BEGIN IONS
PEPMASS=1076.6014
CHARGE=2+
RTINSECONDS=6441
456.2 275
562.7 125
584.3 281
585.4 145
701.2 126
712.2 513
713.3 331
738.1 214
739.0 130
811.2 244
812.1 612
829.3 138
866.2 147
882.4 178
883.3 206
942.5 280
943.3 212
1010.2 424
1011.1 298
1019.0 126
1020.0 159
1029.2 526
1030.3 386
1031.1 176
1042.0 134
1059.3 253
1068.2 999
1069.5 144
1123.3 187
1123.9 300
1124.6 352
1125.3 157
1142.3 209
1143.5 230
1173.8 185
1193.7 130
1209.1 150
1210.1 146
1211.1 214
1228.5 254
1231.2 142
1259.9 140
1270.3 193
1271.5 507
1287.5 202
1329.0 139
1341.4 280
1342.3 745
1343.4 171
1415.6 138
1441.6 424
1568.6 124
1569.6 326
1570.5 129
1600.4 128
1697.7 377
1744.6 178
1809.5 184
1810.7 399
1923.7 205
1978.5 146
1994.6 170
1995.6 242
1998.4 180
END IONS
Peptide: (+229.16)-LLQQVAQIYQSIEFSR, probability 99%
Modifications: a TMT 6/10/11-plex tag on the N-terminus
Precursor error: -0.4 ppm
Explained intensity: 38%
Backbone bonds with an ion: 10 of 15
Neutral mass: 2151.188 Da
Order not fixed by the main ion series: S11-R16
Fragment assignments: b2 = 456.2, b3 = 584.3, b3 iso1 = 585.4, b4 = 712.2, y6 = 738.1, y6 iso1 = 739.0, b5 = 811.2, y7 = 866.2, b6 = 882.4, b7 = 1010.2, b7 iso1 = 1011.1, y8 = 1029.2, y8 iso1 = 1030.3, prec-NH3++ = 1068.2, b8 = 1123.3, y9-NH3 = 1125.3, y9 = 1142.3, y10 = 1270.3, y11 = 1341.4, y13 = 1568.6, y15 = 1809.5

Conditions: Organism: Mus musculus. Proteins were cut into peptides with trypsin. Frag. method: CID. MS2 resolution: low (0.5 m/z tolerance).